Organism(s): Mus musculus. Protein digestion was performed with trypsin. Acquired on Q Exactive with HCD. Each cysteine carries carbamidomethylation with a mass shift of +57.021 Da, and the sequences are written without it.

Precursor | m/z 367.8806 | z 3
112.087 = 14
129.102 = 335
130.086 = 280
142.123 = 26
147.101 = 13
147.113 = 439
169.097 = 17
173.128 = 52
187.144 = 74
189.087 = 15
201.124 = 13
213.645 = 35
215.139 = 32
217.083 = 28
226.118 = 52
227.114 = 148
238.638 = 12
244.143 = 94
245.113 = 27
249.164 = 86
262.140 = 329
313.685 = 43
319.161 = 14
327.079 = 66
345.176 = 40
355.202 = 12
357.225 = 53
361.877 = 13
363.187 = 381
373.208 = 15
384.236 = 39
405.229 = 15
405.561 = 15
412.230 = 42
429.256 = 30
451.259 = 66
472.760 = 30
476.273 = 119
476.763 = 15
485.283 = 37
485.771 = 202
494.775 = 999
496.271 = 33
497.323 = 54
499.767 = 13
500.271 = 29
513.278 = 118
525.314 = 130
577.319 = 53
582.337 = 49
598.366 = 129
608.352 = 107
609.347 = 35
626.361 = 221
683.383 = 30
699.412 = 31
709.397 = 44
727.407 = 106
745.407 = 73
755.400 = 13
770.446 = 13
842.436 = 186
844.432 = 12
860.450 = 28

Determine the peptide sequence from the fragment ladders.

The precursor, m/z 367.8806 with charge state 3+, has neutral mass 1100.620 Da.

y ladder, starting at 19.018 for water plus a proton, read from the C-terminus:
y1 147.113: +128.095 = K
y2 262.140: +115.027 = D
y3 363.187: +101.047 = T
y4 476.273: +113.086 = L/I
y5 577.319: +101.046 = T
y7 745.407: +168.088 = tentatively A + P, order unknown
MH+ exceeds the last y ion by 356.22, corresponding to a gap, not read here

With a proton (1.007) as the starting point, the b ladder from the N-terminus reads:
b2 201.124: +200.117 = tentatively L/I + S, or T + V, order unknown
b3 357.225: +156.101 = R
b5 525.314: +168.089 = tentatively A + P, order unknown
b6 626.361: +101.047 = T

Combined: [200.117 Da]R[168.089 Da]TLTDK. These steps give only the mass of each gap. Mass does not tell L from I, so L stands for either.

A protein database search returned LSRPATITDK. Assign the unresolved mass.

200.117 Da is LS, whose residues add up to 200.116.
168.089 Da is PA, whose residues add up to 168.090.
Its calculated mass is 1100.619 Da, and the precursor gives 1100.620.

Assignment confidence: 0.99
Identified fragments:
ion	m/z
y1	147.11
y2	262.14
y3	363.19
y4	476.27
y4++	238.64
y5	577.32
y7	745.41
y7++	373.21
y8++	451.26
y9++	494.78
b2	201.12
b3	357.23
b5	525.31
b6	626.36
b6++	313.69
y1-H2O	129.10
y1-NH3	130.09
y2-NH3	245.11
y3-H2O	345.18
y9-H2O++	485.77
b6-H2O	608.35
a2	173.13
a5	497.32
a6	598.37
precursor-H2O+++	361.88
PA internal	169.10
TI-CO internal	187.14
TD-CO internal	189.09
TI internal	215.14
TD internal	217.08
SR internal	244.14
SRPA internal	412.23
immonium R-NH3	112.09